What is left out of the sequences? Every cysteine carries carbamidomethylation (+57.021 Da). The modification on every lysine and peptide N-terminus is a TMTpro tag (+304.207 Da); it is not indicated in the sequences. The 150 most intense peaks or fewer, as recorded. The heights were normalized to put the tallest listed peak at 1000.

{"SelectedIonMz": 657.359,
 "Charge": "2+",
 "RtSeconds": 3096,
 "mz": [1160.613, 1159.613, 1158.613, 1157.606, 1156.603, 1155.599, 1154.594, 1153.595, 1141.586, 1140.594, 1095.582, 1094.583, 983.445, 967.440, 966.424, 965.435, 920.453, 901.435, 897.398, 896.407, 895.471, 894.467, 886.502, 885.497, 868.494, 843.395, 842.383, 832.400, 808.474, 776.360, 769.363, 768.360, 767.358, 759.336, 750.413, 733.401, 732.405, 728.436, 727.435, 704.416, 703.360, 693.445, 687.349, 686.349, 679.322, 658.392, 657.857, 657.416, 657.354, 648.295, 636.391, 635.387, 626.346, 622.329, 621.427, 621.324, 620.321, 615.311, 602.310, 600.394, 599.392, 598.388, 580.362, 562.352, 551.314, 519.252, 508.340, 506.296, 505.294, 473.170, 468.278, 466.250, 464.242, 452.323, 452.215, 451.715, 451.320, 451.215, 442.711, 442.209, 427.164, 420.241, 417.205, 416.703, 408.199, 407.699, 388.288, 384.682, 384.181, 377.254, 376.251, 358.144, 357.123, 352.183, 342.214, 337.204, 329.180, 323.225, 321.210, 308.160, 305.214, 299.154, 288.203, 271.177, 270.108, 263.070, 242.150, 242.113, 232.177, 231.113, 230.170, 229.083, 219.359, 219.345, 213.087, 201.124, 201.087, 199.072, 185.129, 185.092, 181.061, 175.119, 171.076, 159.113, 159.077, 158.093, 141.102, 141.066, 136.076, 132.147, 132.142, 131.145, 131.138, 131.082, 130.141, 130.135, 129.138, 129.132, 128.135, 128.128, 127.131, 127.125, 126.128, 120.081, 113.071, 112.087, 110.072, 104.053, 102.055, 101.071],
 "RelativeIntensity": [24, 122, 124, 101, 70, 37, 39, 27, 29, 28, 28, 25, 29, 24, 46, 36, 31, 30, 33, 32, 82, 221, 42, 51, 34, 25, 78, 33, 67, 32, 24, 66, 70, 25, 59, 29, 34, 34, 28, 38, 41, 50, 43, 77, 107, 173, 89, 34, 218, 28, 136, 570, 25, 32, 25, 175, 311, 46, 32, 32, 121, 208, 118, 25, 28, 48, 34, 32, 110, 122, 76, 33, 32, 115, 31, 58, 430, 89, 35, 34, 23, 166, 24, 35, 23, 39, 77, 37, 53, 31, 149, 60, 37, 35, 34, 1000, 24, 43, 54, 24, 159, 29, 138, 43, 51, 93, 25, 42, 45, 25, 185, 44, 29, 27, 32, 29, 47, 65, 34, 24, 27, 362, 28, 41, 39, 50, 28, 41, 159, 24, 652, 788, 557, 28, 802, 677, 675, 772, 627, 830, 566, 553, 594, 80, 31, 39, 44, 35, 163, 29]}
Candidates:
- DGSN(+0.98)YIALR [very strong, 99%]
Chemical formula: C51[13C]7H93N13[15N]2O19
Theoretical neutral mass: 1312.6948 Da
Matched intensity: 59%
Protein match: 20 kDa chaperonin, chloroplastic (CPN20, O65282)
Residues the ladder does not order: G2-S3, I6-A7
Marked peaks: 175.119 -> y1 | 288.203 -> y2 | 635.387 -> y5 | 750.413 -> y6 | 894.467 -> y8 | 420.241 -> b1 | 679.322 -> b4 | 842.383 -> b5 | 158.093 -> y1-NH3 | 271.177 -> y2-NH3 | 342.214 -> y3-NH3 | 657.354 -> precursor(2+) | 112.087 -> Imm-R-NH3 | 136.076 -> Imm-Y | 305.214 -> whole tag | 126.128 -> reporter ion | 127.125 -> reporter ion | 127.131 -> reporter ion | 128.128 -> reporter ion | 128.135 -> reporter ion | 129.132 -> reporter ion | 129.138 -> reporter ion | 130.135 -> reporter ion | 130.141 -> reporter ion | 131.138 -> reporter ion | 131.145 -> reporter ion | 132.142 -> reporter ion | 132.147 -> reporter ion | 636.391 -> y5 M+1 | 657.857 -> precursor(2+) M+1 | 895.471 -> y8 M+1

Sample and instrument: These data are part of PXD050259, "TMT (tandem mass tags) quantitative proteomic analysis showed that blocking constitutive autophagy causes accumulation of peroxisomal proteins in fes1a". In terms of species, the sample is from Arabidopsis thaliana. Nine-day-old seedlings were lysed in SDT buffer, digested with trypsin by FASP, and 100 µg peptides per sample were TMT-labelled. The pooled peptides were fractionated and analysed by LC-MS/MS on a Q Exactive HF. Experimental condition: material: seedlings; medium: MS solid medium. Enzyme: trypsin. Fragmentation: HCD; instrument: Q Exactive HF.